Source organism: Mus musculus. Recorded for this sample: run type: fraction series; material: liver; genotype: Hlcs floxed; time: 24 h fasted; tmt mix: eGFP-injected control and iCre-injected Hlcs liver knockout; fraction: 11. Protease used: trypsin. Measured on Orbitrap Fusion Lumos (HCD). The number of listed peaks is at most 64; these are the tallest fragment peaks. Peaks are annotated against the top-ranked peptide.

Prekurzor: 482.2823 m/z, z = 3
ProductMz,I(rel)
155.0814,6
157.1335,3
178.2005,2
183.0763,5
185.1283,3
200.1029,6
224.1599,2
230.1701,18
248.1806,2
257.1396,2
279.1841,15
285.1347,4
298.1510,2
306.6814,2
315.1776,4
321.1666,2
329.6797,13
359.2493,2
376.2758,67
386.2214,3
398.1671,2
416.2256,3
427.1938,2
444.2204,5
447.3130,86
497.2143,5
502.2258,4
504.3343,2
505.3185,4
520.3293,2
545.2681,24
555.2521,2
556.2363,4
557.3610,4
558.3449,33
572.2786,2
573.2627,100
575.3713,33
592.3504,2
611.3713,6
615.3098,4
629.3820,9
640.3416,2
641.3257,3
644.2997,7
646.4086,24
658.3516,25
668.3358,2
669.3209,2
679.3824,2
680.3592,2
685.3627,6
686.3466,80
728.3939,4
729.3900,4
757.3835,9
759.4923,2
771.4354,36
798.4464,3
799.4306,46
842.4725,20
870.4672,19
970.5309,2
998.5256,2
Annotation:
376.2758: y1 +K[+229.1629]
447.3130: y2 +A
224.1599: y2++
575.3713: y3 +Q
646.4086: y4 +A
759.4923: y5 +L
315.1776: b3 +ASR
444.2204: b4 +E
573.2627: b5 +E
686.3466: b6 +I
799.4306: b7 +L
870.4672: b8 +A
998.5256: b9 +Q
359.2493: y1-NH3
557.3610: y3-H2O
558.3449: y3-NH3
629.3820: y4-NH3
298.1510: b3-NH3
427.1938: b4-NH3
555.2521: b5-H2O
556.2363: b5-NH3
668.3358: b6-H2O
669.3209: b6-NH3
416.2256: a4
545.2681: a5
658.3516: a6
771.4354: a7
842.4725: a8
970.5309: a9
157.1335: internal LA-CO
185.1283: internal LA
200.1029: internal AQ
502.2258: internal SREE
230.1701: tag ion
Putative IDs:
#1 ASREEILAQAK[+229.1629] (prob. 0.99)
Modified residues: a TMT 6/10/11-plex tag on K11 | Molecular formula: C59[13C]4H110N17[15N]O20 | Calculated mass: 1443.8248 Da | Matched intensity: 84% | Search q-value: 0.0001 | Protein match: Myosin-9 (Myh9, Q8VDD5) | Residues: 1659-1669 | Stretches of unproven order: A1-R3